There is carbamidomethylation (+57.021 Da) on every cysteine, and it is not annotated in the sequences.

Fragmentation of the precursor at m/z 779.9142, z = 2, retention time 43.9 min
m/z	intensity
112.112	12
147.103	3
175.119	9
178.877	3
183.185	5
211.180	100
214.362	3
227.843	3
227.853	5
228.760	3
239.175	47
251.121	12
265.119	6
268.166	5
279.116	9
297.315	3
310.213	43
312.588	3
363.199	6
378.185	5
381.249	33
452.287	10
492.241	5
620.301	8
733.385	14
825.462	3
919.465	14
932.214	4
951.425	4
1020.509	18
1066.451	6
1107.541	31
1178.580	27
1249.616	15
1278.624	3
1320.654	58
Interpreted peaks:
175.119: y1
363.199: y3
492.241: y4
620.301: y5
733.385: y6
919.465: y7
1020.509: y8
1107.541: y9
1178.580: y10
1249.616: y11
1320.654: y12
239.175: b2
310.213: b3
381.249: b4
452.287: b5
112.112: a1
211.180: a2
Rank 1: [Delta:H(2)C(2)]-LVAAASTWLQETSR [85%]
Monoisotopic mass: 1557.8151 Da | Intensity explained: 84% | Backbone bonds with an ion: 11 of 13 | Order not fixed by the main ion series: L1-V2, T12-S13

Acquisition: Digest: trypsin. Instrument used: Q Exactive.